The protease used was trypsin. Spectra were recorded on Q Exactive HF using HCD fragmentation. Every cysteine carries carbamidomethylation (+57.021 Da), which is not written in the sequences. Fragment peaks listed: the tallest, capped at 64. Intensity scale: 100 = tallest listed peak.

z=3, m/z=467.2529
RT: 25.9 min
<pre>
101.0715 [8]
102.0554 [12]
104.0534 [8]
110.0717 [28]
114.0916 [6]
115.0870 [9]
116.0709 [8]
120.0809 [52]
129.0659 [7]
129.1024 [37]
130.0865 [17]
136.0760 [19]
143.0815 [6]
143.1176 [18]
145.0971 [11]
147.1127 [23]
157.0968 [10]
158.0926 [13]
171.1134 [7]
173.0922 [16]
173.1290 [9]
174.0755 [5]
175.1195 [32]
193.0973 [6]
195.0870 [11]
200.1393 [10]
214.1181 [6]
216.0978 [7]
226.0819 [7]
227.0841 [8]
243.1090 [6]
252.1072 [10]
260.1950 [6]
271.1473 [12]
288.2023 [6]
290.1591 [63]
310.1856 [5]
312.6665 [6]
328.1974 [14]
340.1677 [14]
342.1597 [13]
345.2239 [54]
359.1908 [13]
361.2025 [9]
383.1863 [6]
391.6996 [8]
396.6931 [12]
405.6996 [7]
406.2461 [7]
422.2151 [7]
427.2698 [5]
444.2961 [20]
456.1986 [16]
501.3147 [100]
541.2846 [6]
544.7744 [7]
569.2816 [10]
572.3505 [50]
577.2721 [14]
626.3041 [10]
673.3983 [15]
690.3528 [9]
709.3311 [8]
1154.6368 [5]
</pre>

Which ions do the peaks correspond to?
- 501.3147: y5
- 345.2239: y3
- 120.0809: imm F
- 572.3505: y6
- 129.1024: int(GV-CO)
- 175.1195: y1
- 110.0717: imm H
- 444.2961: y4
- 143.1176: int(IG-CO)
- 456.1986: b4
- 173.0922: int(TA)
- 673.3983: y7
- 328.1974: y3-NH3
- 158.0926: y1-NH3
- 342.1597: b3
- 195.0870: int(GH)
- 145.0971: int(TA-CO)
- 252.1072: int(HN)
- 157.0968: int(GV)
- 626.3041: b6
- 569.2816: b5
- 101.0715: int(AG-CO)
- 405.6996: b8-H2O++
- 129.0659: int(AG)
- 171.1134: int(IG)
- 422.2151: int(GHNI)
- 288.2023: y2
- 214.1181: int(GVG)
- 541.2846: a5
- 427.2698: y4-NH3

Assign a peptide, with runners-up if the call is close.
FGHNIGTTAGVGIR
ID confidence: very high, 99%

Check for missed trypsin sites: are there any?
There are none.

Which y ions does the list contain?
y1, y2, y3, y4, y5, y6 and y7.

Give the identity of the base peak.
m/z 501.3147 represents y5, namely the last 5 residues (GVGIR), charge 1+.